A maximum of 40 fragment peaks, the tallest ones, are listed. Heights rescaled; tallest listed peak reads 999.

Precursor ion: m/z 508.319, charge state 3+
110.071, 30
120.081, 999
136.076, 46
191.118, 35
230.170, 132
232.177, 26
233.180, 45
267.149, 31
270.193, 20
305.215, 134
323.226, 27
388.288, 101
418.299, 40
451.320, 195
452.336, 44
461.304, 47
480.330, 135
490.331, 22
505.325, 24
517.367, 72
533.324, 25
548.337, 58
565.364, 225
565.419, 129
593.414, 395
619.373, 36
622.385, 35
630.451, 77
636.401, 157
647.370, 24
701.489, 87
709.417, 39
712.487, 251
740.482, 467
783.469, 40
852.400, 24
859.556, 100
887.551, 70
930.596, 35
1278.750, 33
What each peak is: 120.08 = F immonium | 270.19 = b2 | 305.22 = tag ion | 451.32 = y1 | 452.34 = a4 | 480.33 = b4 | 548.34 = y2-NH3 | 565.36 = y2 | 565.42 = a5 | 593.41 = b5 | 619.37 = y3-NH3 | 636.40 = y3 | 712.49 = a6 | 740.48 = b6 | 783.47 = y4 | 859.56 = a7 | 887.55 = b7
Match: RIPILFFANK[+304.2071]
Confidence in the match: very strong
Calculated monoisotopic mass: 1521.9356 Da
Intensity explained: 77%
Bond coverage: 7 of 9
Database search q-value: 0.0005
Order not shown by the fragments: R1-I2, P3-I4

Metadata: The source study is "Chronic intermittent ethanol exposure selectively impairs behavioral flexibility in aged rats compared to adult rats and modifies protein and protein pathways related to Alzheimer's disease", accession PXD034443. Organism of origin: Rattus norvegicus. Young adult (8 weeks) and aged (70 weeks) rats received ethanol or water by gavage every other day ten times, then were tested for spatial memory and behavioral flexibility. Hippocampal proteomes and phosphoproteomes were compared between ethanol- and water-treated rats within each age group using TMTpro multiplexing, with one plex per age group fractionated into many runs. The peptides result from digestion with trypsin. The mass spectrometer was Q Exactive HF.